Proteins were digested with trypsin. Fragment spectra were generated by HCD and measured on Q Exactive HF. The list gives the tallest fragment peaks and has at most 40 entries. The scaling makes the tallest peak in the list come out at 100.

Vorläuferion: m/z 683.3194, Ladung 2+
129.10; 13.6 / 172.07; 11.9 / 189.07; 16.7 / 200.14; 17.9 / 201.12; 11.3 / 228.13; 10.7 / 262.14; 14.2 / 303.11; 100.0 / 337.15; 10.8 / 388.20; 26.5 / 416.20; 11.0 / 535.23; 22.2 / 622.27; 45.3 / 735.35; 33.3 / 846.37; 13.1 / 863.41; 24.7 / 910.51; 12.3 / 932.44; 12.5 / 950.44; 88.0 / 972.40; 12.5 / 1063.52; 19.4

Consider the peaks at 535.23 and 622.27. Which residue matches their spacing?
They sit 87.04 apart, and that matches serine (S) (residue mass 87.03).

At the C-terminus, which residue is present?
K (lysine).

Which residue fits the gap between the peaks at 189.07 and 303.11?
Peak-to-peak difference 114.04; matches asparagine (N), residue mass 114.04.

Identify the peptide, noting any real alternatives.
MGNLSQLSSGEDK, probability 99%

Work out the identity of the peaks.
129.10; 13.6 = y(1)-H2O / 172.07; 11.9 = int. GN / 189.07; 16.7 = b(2) / 200.14; 17.9 = int. NL-CO / 201.12; 11.3 = int. LS / 228.13; 10.7 = int. NL / 262.14; 14.2 = y(2) / 303.11; 100.0 = b(3) / 337.15; 10.8 = none / 388.20; 26.5 = a(4) / 416.20; 11.0 = b(4) / 535.23; 22.2 = y(5) / 622.27; 45.3 = y(6) / 735.35; 33.3 = y(7) / 846.37; 13.1 = y(8)-NH3 / 863.41; 24.7 = y(8) / 910.51; 12.3 = none / 932.44; 12.5 = y(9)-H2O / 950.44; 88.0 = y(9) / 972.40; 12.5 = none / 1063.52; 19.4 = y(10)

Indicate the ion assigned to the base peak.
The ion b(3) gives the peak at m/z 303.11; it corresponds to the first 3 residues (MGN), charge 1+.

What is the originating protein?
Nuclear receptor coactivator 4 (NCOA4, Q13772), residues 546 to 558.

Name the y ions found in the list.
y2, y5, y6, y7, y8, y9 and y10.

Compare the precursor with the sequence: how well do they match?
The calculated value is m/z 683.3194, and the resulting error is 0.0 ppm.